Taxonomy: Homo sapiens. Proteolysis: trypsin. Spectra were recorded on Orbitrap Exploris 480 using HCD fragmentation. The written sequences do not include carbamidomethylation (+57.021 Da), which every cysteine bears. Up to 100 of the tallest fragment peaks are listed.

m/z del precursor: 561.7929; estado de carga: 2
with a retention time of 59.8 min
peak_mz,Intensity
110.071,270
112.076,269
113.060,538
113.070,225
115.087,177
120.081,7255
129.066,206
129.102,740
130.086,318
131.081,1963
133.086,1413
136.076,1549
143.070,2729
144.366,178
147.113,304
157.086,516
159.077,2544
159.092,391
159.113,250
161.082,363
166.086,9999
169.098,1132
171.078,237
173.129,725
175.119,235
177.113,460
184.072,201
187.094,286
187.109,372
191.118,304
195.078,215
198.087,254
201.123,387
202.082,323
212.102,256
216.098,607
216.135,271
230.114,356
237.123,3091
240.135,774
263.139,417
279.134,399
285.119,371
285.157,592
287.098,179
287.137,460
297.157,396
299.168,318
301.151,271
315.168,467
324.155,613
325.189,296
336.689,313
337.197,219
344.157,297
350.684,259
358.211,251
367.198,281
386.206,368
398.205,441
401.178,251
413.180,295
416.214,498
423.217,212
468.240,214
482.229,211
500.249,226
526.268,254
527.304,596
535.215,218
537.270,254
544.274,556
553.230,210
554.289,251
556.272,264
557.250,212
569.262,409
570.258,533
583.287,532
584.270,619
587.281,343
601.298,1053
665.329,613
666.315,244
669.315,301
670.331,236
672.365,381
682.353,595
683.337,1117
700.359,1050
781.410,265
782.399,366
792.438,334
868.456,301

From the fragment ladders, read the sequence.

Precursor (2+) at m/z 561.7929: neutral mass 1121.571 Da.

y series, reading in from the C-terminus, initial value water plus a proton (19.018):
y1 166.086: +147.068 = F
y2 237.123: +71.037 = A
y3 324.155: +87.032 = S
From the final y ion to the full peptide (MH+): 798.42 = a stretch that the mass alone does not identify

Take a proton (1.007) as the start and read the b series from the N-terminus:
b2 201.123: +200.116 = tentatively L/I + S, or T + V, order unknown
b3 315.168: +114.045 = N
b4 416.214: +101.046 = T
b5 544.274: +128.060 = Q
b6 601.298: +57.024 = G
b7 700.359: +99.061 = V

From b 700.359, y 324.155 and the neutral mass: 99.07 = V

Putting the steps together: (200.116 Da)NTQGVVSAF. This is not a full sequence.

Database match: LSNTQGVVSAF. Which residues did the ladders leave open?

LS accounts for the 200.116 gap (calc. 200.116).
Peptide mass: 1121.572 Da (calculated).

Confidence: 99%
Annotation:
| m/z | ion |
|---|---|
| 166.086 | y1 |
| 120.081 | immonium F |
| 237.123 | y2 |
| 159.077 | int SA |
| 131.081 | int SA-CO |
| 169.098 | int VS-H2O |
| 683.337 | b7-NH3 |
| 601.298 | b6 |
| 700.359 | b7 |
| 173.129 | a2 |
| 584.270 | b6-NH3 |
| 324.155 | y3 |
| 216.098 | int NT |
| 682.353 | b7-H2O |
| 285.157 | int QGV |
| 544.274 | b5 |
| 583.287 | b6-H2O |
| 416.214 | b4 |
| 315.168 | b3 |
| 287.137 | int TQG |
| 398.205 | b4-H2O |
| 297.157 | b3-H2O |
| 201.123 | b2 |
| 672.365 | a7 |
| 187.109 | int VS |
| 386.206 | int TQGV |
| 782.399 | b8-NH3 |
| 230.114 | int TQ |
| 202.082 | int SN |
| 868.456 | b9-H2O |
| 344.157 | int NTQ |
| 781.410 | b8-H2O |
| 212.102 | int TQ-H2O |
| 198.087 | int NT-H2O |
| 526.268 | b5-H2O |
| 401.178 | int NTQG |
| 159.113 | int VS-CO |
| 184.072 | int SN-H2O |